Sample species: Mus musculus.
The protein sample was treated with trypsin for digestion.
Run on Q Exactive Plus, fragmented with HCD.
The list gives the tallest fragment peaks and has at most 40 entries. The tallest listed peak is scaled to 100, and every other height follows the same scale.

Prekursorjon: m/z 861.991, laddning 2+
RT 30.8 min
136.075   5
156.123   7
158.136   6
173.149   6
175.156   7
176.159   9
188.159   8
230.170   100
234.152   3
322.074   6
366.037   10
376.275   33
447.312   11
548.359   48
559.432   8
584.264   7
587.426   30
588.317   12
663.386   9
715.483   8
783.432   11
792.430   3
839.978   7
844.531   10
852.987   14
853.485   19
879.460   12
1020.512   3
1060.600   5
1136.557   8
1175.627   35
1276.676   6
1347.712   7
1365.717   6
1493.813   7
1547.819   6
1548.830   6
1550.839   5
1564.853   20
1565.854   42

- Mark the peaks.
  376.28: y1+, 447.31: y2+, 548.36: y3+, 663.39: y4+, 792.43: y5+, 879.46: y6+, 1136.56: y8+, 587.43: b1+, 715.48: b2+, 844.53: b3+, 1060.60: b5+, 1175.63: b6+, 588.32: b6++, 1276.68: b7+, 1347.71: b8+, 559.43: a1+, 852.99: p-H2O++, 853.49: p-NH3++, 230.17: intact tag

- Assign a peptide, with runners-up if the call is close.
  [+229.1629]-K[+229.1629]QESEDTAK[+229.1629]
Assignment confidence: 0.99
Other possibilities: none found

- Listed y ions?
  y1, y2, y3, y4, y5, y6 and y8.

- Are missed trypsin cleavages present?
  Cleavage did not occur after K1; the total is 1.

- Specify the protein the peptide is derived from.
  Tyrosine-protein phosphatase non-receptor type 6 (Ptpn6, P29351), residues 233 to 241.

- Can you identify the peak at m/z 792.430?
  You are looking at y5+ at m/z 792.430, which corresponds to the last 5 residues (EDTAK), charge 1+.